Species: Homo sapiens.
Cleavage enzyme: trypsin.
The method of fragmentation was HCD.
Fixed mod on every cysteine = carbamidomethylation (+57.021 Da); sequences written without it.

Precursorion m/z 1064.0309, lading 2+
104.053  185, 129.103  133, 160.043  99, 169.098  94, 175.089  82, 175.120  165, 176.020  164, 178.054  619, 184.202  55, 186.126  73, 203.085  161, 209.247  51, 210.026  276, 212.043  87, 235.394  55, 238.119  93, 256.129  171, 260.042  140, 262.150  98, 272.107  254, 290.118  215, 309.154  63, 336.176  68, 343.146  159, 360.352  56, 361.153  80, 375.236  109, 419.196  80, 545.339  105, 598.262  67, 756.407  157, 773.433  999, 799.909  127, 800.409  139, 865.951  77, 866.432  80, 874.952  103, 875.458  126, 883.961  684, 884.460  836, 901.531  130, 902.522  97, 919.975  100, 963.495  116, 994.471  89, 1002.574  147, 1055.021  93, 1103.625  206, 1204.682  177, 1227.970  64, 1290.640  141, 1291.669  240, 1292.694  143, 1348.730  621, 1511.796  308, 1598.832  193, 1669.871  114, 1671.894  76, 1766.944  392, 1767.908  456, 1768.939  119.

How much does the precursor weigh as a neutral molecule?
The calculation (m/z − 1.00728) × 2 returns 2126.047 Da.

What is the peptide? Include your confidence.
  MASAPASYGSTTTKPMGLLSR | 0.99

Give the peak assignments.
175.120: y1 | 262.150: y2 | 375.236: y3 | 545.339: y5 | 773.433: y7 | 901.531: y8 | 1002.574: y9 | 1103.625: y10 | 1204.682: y11 | 1348.730: y13 | 1511.796: y14 | 756.407: y14(2+) | 1598.832: y15 | 799.909: y15(2+) | 1669.871: y16 | 1766.944: y17 | 883.961: y17(2+) | 203.085: b2 | 290.118: b3 | 361.153: b4 | 874.952: y17-18(2+) | 875.458: y17-17(2+) | 272.107: b3-18 | 343.146: b4-18 | 598.262: b7-18 | 175.089: a2 | 1055.021: precursor-18(2+) | 169.098: int AP | 238.119: int SAP-18 | 256.129: int SAP | 419.196: int PASY | 104.053: immonium M | 800.409: y15(2+) iso1 | 884.460: y17(2+) iso1

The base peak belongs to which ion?
Ion: y7. m/z: 773.433. Corresponds to the last 7 residues (PMGLLSR), charge 1+.